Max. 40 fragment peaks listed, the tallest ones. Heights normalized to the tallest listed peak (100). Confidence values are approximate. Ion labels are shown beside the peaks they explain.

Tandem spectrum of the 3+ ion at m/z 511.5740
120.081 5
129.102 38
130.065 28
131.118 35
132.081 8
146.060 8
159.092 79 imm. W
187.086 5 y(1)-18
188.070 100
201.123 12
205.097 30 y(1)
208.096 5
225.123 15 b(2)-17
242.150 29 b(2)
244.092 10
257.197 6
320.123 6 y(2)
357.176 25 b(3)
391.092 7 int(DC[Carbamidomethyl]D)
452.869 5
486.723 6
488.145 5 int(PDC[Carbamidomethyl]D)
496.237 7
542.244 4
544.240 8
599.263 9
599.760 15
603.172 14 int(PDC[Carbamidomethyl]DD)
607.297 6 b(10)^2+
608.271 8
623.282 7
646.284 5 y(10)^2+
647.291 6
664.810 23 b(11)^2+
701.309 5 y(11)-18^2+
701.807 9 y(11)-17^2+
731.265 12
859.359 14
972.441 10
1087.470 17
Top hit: LQDIKKPDC[Carbamidomethyl]DDW (90%)
Bonds covered: 4 of 11
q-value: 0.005
Organism: Homo sapiens
Neutral mass: 1531.700 Da
Residues the ladder does not order: L1-Q2, I4-D10

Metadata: Sample source (organism): Homo sapiens. Experimental condition: material: prefrontal cortex, sarkosyl-insoluble filament extract; clinical group: FTLD-TDP type C; extract: sarkosyl-insoluble, chymotrypsin digest; fraction: 1. Cleavage enzyme: chymotrypsin. Setup: Q Exactive Plus, HCD.